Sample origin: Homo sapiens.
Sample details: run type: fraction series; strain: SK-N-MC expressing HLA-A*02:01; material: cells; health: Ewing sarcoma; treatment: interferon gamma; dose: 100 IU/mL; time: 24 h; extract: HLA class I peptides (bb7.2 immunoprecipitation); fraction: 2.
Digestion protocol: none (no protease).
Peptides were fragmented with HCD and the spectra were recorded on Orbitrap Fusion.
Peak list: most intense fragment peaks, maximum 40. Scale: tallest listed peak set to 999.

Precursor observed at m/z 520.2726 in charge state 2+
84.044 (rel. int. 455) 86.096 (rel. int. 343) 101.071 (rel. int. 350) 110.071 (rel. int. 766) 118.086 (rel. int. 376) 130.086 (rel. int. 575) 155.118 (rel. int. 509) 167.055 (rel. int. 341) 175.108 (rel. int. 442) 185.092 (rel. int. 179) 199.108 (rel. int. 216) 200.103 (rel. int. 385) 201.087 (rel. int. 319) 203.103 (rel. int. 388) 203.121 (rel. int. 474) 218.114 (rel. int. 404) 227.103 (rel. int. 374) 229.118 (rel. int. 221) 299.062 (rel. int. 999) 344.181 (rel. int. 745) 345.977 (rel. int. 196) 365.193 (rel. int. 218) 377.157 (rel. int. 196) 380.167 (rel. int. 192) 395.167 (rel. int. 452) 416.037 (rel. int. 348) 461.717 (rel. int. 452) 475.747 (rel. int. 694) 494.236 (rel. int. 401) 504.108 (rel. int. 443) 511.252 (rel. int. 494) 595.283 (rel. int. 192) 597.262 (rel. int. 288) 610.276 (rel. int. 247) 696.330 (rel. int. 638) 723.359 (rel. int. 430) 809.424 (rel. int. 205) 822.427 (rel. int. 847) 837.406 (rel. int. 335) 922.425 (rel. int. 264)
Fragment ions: 218.114 -> y2 +QA | 809.424 -> y7 | 610.276 -> b5 | 723.359 -> b6 +I | 822.427 -> b7 +V | 475.747 -> b8^2+ +Q | 200.103 -> y2-H2O | 201.087 -> y2-NH3 | 203.121 -> a2 | 365.193 -> int NHI | 380.167 -> int QNH | 84.044 -> Imm-Q-NH3 | 86.096 -> Imm-L/I | 101.071 -> Imm-Q | 110.071 -> Imm-H
Best match: VMQNHIVQA [0.99]
Modifications: none | Calculated monoisotopic mass: 1038.5280 Da | Error: +2.5 ppm | Explained intensity: 39% | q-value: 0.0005 | Protein match: Ubiquitin carboxyl-terminal hydrolase 36 (USP36, Q9P275) | Taxon: Homo sapiens
Another precursor seems to contribute: TTEQHVPEV (2+, m/z 520.26): 118.086 -> y1 | 203.103 -> b2 | 344.181 -> y3 | 597.262 -> b5 | 696.330 -> b6 | 837.406 -> y7 | 922.425 -> b8